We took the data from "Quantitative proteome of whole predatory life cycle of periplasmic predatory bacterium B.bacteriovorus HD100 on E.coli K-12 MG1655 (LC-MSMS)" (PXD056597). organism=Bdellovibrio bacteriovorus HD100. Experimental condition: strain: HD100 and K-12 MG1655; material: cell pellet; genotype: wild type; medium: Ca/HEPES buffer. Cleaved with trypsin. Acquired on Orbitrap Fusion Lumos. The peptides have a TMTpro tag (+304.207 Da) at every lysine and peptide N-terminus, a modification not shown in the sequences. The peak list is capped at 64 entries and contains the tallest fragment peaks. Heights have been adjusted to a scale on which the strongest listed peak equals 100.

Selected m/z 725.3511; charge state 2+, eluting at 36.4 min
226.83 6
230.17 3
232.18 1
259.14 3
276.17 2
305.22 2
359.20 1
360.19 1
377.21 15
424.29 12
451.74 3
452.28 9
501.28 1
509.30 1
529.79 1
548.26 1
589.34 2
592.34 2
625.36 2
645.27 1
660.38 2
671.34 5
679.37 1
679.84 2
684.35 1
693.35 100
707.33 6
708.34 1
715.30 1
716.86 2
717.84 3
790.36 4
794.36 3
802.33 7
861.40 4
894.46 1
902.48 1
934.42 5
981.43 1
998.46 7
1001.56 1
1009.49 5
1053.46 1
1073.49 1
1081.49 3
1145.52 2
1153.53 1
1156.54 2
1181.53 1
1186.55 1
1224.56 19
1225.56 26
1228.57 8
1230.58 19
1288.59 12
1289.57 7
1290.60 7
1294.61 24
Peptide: FGM[+15.9949]SSQDTTR
Probability: 99%
Other candidates: none
Modified residues: oxidation on M3
Formula: C53[13C]7H97N15[15N]2O22S
Theoretical neutral mass: 1448.6890 Da
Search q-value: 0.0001
Source protein: Purine-binding chemotaxis protein CheW (cheW, Q6MHR9)
Residues: 69-78
Taxon: Bdellovibrio bacteriovorus
Annotated peaks: 259.14 [y2-NH3]; 276.17 [y2]; 305.22 [whole tag]; 359.20 [y3-H2O]; 360.19 [y3-NH3]; 377.21 [y3]; 424.29 [a1]; 452.28 [b1]; 509.30 [b2]; 592.34 [b3-CH4SO]; 679.37 [b4-CH4SO]; 693.35 [parent-CH4SO²⁺]; 707.33 [y6]; 794.36 [y7]; 894.46 [b6-CH4SO]; 934.42 [y9-CH4SO]; 1009.49 [b7-CH4SO]; 1073.49 [b7]